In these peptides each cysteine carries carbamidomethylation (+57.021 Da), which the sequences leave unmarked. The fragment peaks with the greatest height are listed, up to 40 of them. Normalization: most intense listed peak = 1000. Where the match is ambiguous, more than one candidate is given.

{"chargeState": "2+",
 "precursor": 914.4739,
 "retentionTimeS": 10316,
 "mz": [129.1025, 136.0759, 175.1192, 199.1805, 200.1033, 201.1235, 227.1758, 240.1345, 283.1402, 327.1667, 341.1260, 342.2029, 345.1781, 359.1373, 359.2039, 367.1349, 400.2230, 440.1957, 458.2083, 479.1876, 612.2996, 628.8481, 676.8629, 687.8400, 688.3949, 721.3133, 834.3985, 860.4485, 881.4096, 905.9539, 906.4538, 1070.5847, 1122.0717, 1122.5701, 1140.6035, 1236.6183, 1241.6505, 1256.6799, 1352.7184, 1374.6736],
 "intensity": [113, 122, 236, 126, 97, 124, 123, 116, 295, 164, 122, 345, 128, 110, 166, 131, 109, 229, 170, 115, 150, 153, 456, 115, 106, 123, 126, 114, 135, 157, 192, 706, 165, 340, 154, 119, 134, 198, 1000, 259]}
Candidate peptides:
* GTVSMPGQPLGDALLSER 0.90
Theoretical neutral mass: 1826.9196 Da
Matched intensity: 52%
Bonds covered: 6 of 17
Residues whose order the peaks leave open: G1-S4, P6-Q8, P9-L10, G11-D12, A13-E17
Annotated peaks: 175.1192 y1, 199.1805 internal LL-CO, 201.1235 internal TV, 227.1758 internal LL, 240.1345 b3-H2O, 283.1402 internal PGQ, 327.1667 b4-H2O, 345.1781 b4, 458.2083 b5-H2O, 676.8629 y13²⁺, 688.3949 y6, 860.4485 y8, 905.9539 parent-NH3²⁺, 906.4538 parent-NH3²⁺ M+1, 1070.5847 y10, 1352.7184 y13

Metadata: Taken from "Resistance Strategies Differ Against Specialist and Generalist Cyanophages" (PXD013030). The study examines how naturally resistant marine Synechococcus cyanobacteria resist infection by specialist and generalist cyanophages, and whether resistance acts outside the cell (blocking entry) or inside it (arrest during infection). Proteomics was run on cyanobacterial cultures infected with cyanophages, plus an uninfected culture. Sample details: organism: Synechococcus; treatment: cyanophage infection. Proteins were proteolysed with trypsin. MS2 spectra: HCD, acquired on Q Exactive.